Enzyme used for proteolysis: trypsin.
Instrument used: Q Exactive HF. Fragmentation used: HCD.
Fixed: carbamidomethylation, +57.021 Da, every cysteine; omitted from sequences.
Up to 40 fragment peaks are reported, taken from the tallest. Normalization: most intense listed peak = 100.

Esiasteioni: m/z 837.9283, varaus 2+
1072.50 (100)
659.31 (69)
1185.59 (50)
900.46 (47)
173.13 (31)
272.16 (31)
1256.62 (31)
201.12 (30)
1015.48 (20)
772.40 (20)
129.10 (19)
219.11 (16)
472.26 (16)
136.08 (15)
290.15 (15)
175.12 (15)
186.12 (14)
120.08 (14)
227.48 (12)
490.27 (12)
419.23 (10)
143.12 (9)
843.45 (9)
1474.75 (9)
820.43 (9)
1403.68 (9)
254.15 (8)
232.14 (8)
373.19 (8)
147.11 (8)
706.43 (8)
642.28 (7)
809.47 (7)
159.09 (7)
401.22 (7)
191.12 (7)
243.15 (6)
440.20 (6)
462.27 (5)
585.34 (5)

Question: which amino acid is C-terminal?
R, that is, arginine.

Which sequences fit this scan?
#1 TVAFAIGDGALPSNEGR (high, 99%)

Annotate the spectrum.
[(1072.50, "y11"), (659.31, "y6"), (1185.59, "y12"), (900.46, "y9"), (173.13, "a2"), (272.16, "b3"), (1256.62, "y13"), (201.12, "b2"), (1015.48, "y10"), (772.40, "y7"), (219.11, "int(AF)"), (472.26, "b5-H2O"), (290.15, "int(AFA)"), (175.12, "y1"), (120.08, "imm. F"), (490.27, "b5"), (419.23, "b4"), (254.15, "b3-H2O"), (232.14, "y2"), (642.28, "y6-NH3"), (401.22, "b4-H2O"), (191.12, "int(AF-CO)"), (462.27, "a5"), (585.34, "b6-H2O")]

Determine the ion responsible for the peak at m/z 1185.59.
At m/z 1185.59 the ion is y12, which denotes the last 12 residues (IGDGALPSNEGR), charge 1+.

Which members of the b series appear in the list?
b2, b3, b4 and b5.